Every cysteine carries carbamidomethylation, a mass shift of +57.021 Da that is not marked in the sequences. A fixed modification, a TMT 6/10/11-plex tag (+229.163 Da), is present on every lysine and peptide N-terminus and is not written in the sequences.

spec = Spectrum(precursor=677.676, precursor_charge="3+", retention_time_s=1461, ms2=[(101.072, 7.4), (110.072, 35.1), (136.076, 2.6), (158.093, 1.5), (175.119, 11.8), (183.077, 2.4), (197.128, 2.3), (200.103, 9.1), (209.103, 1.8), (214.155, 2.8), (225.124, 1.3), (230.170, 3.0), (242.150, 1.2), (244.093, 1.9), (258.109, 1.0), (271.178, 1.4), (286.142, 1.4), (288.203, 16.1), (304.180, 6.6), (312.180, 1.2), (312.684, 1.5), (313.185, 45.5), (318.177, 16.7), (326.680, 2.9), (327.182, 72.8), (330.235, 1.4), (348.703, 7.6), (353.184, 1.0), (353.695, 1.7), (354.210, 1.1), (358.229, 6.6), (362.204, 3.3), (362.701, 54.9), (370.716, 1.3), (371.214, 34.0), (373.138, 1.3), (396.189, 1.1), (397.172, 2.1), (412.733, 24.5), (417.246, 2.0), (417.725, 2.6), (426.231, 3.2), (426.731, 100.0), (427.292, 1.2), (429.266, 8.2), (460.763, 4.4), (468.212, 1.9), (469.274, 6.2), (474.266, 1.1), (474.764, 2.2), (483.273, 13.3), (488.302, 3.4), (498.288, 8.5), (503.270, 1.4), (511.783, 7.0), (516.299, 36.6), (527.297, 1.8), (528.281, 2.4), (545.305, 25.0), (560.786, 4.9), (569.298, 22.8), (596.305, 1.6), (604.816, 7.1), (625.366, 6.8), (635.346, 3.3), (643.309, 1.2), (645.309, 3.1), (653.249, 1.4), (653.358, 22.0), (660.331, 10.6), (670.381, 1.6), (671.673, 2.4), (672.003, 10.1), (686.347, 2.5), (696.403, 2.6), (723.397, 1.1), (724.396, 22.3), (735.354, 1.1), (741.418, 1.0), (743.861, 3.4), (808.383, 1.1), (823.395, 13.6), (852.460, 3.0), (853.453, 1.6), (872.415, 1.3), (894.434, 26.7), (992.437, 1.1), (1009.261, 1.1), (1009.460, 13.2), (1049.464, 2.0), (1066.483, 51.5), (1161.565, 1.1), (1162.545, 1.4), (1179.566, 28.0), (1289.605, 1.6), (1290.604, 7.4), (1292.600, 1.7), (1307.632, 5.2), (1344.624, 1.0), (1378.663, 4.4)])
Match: QASHAQLGDAYDQEIR
Chance of being right: 99%
Modified residues: only the fixed ones
Theoretical neutral mass: 2030.0020 Da
Cleavages seen: 15 of 15
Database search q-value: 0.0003
Precursor neutral mass: 2030.006 Da
Stretches of unproven order: none
Peak identities: y1 = 175.119 | y2 = 288.203 | y3 = 417.246 | y4 = 545.305 | y5 = 660.331 | y6 = 823.395 | y7 = 894.434 | y8 = 1009.460 | y9 = 1066.483 | y10 = 1179.566 | y11 = 1307.632 | y12 = 1378.663 | b1 = 358.229 | b2 = 429.266 | b3 = 516.299 | b4 = 653.358 | b4²⁺ = 327.182 | b5 = 724.396 | b5²⁺ = 362.701 | b6 = 852.460 | b6²⁺ = 426.731 | b7²⁺ = 483.273 | b8²⁺ = 511.783 | b9²⁺ = 569.298 | b10²⁺ = 604.816 | b11²⁺ = 686.347 | b12²⁺ = 743.861 | b14²⁺ = 872.415 | y1-NH3 = 158.093 | y2-NH3 = 271.178 | y4-H2O = 527.297 | y4-NH3 = 528.281 | y5-NH3 = 643.309 | y8-NH3 = 992.437 | y9-NH3 = 1049.464 | y10-H2O = 1161.565 | y10-NH3 = 1162.545 | y11-H2O = 1289.605 | y11-NH3 = 1290.604 | y11-H2O²⁺ = 645.309 | b3-H2O = 498.288 | b4-H2O = 635.346 | b4-H2O²⁺ = 318.177 | b5-H2O²⁺ = 353.695 | b6-H2O²⁺ = 417.725 | b7-H2O²⁺ = 474.266 | b7-NH3²⁺ = 474.764 | b8-NH3²⁺ = 503.270 | b9-NH3²⁺ = 560.786 | b10-NH3²⁺ = 596.305 | b12-NH3²⁺ = 735.354 | a1 = 330.235 | a3 = 488.302 | a4 = 625.366 | a5 = 696.403 | precursor-H2O³⁺ = 671.673 | precursor-NH3³⁺ = 672.003 | internal AQ = 200.103 | internal HA = 209.103 | internal QL-CO = 214.155 | internal QL = 242.150 | internal DQ = 244.093 | internal QE = 258.109 | internal LGD = 286.142 | internal AQL = 313.185 | internal DQE = 373.138 | immonium Q = 101.072 | immonium H = 110.072 | immonium Y = 136.076 | whole tag = 230.170

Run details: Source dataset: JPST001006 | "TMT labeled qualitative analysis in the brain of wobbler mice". Derived from Mus musculus. Sample details: material: brain; tmt mix: wobbler and wild type; fraction: 12. Protease used: trypsin. Data were collected on Q Exactive.